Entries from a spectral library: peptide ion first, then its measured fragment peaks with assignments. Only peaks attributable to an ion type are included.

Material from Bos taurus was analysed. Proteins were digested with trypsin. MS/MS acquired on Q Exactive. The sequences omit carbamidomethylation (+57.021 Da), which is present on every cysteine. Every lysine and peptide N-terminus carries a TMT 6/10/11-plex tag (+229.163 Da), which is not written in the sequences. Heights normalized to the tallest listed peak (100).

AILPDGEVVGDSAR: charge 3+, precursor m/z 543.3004
102.0548(27) (immonium E)
112.0867(5) (immonium R-NH3)
157.0971(2) (internal-VG)
158.0923(12) (y_1-NH3)
159.0765(7) (internal-SA)
171.1490(12) (internal-VV-CO)
173.0554(5) (internal-DG)
175.1188(34) (y_1)
185.0918(8) (internal-PD-CO)
187.0711(13) (internal-GE)
199.1441(4) (internal-VV)
213.0870(53) (internal-PD)
229.1320(5) (y_2-NH3)
230.1702(36) (whole tag)
242.0774(4) (internal-GDS-H2O)
260.0869(5) (internal-GDS)
270.1082(14) (internal-PDG)
272.1239(3) (internal-VGD)
273.2127(5) (a_1)
301.2078(27) (b_1)
316.1606(5) (y_3-NH3)
326.1707(4) (internal-LPD)
331.1242(2) (internal-GDSA)
333.1881(48) (y_3)
386.2968(10) (a_2)
399.1501(11) (internal-PDGE)
414.2914(58) (b_2)
431.1909(2) (y_4-NH3)
448.2146(10) (y_4)
488.2119(5) (y_5-NH3)
499.3792(7) (a_3)
505.2362(81) (y_5)
527.3753(100) (b_3)
587.2808(3) (y_6-NH3)
604.3046(76) (y_6)
703.3718(20) (y_7)
739.4543(19) (b_5)
796.4772(23) (b_6)
889.4395(4) (y_9)
897.5266(10) (a_7)
907.5112(7) (b_7-H2O)
925.5200(52) (b_7)
1004.4606(3) (y_10)
1024.5864(4) (b_8)
Chance of being right: 99%

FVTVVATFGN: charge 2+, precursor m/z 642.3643
120.0807(100) (immonium F)
133.0607(23) (y_1)
143.1179(2) (internal-VA-CO)
145.0972(2) (internal-AT-CO)
155.0815(4) (internal-AT-H2O)
171.1128(2) (internal-VA)
173.0557(15) (y_2-NH3)
173.0923(4) (internal-AT)
173.1281(2) (internal-VT-CO)
177.1004(3) (internal-FG-CO)
190.0822(15) (y_2)
201.1229(3) (internal-VT)
205.0972(6) (internal-FG)
221.1286(16) (internal-TF-CO)
230.1703(25) (whole tag)
231.1133(2) (internal-TF-H2O)
249.1236(6) (internal-TF)
306.1452(2) (internal-TFG)
320.1249(3) (y_3-NH3)
337.1511(5) (y_3)
349.2422(4) (a_1)
377.2385(12) (b_1)
438.1997(1) (y_4)
448.3117(2) (a_2)
476.3069(10) (b_2)
549.3593(1) (a_3)
559.3434(7) (b_3-H2O)
577.3552(24) (b_3)
648.4280(6) (a_4)
658.4130(8) (b_4-H2O)
676.4236(43) (b_4)
747.4966(2) (a_5)
775.4926(26) (b_5)
846.5308(16) (b_6)
929.5663(11) (b_7-H2O)
947.5759(5) (b_7)
Chance of being right: 99%

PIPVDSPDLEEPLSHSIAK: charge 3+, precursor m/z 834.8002
102.0547(17) (immonium E)
110.0711(77) (immonium H)
173.1282(4) (internal-LS-CO)
183.1489(20) (internal-IP-CO)
185.0917(4) (internal-SP)
197.1032(12) (internal-SH-CO)
201.1235(6) (internal-LS)
207.0874(5) (internal-SH-H2O)
211.1442(13) (internal-IP)
213.0868(37) (internal-PD)
225.0982(37) (internal-SH)
227.1018(7) (internal-EP)
230.1702(94) (whole tag)
241.0818(5) (internal-EE-H2O)
243.1328(7) (internal-LE)
259.0924(7) (internal-EE)
280.1664(8) (internal-PLS-H2O)
294.1205(5) (internal-SHS-H2O)
298.1758(14) (internal-PLS)
300.1191(10) (internal-DSP)
312.1293(6) (internal-SHS)
326.1718(6) (internal-PDL)
376.2759(51) (y_1)
383.7427(14) (y_5-H2O^2)
392.7475(25) (y_5^2)
399.1885(5) (internal-PVDS)
412.3118(39) (a_2)
427.2621(9) (y_6-H2O^2)
435.2355(4) (internal-PLSH)
436.2653(15) (y_6^2)
440.3067(100) (b_2)
447.3127(67) (y_2)
455.2119(10) (internal-PDLE)
522.2649(6) (internal-PLSHS)
532.3262(11) (y_8-H2O^2)
541.3317(54) (y_8^2)
560.3965(49) (y_3)
584.2573(6) (internal-PDLEE)
596.8478(12) (y_9-H2O^2)
605.8539(8) (y_9^2)
608.4359(4) (a_4)
611.2637(9) (internal-PVDSPD)
636.4314(20) (b_4)
647.4291(93) (y_4)
726.9134(8) (y_11^2)
751.4555(67) (b_5)
784.4876(35) (y_5)
820.4822(7) (b_6-H2O)
828.7979(11) (p-H2O^3)
838.4870(38) (b_6)
871.5203(29) (y_6)
876.4771(11) (y_14^2)
919.4862(5) (b_15-H2O^2)
963.0024(4) (b_16-H2O^2)
972.0100(6) (b_16^2)
984.6027(7) (y_7)
1032.0472(14) (y_17^2)
1050.5660(51) (b_8)
1081.6562(37) (y_8)
1163.6469(9) (b_9)
1210.6997(5) (y_9)
1292.6935(20) (b_10)
1339.7413(5) (y_10)
1393.7339(6) (a_11)
1421.7350(35) (b_11)
Chance of being right: 99%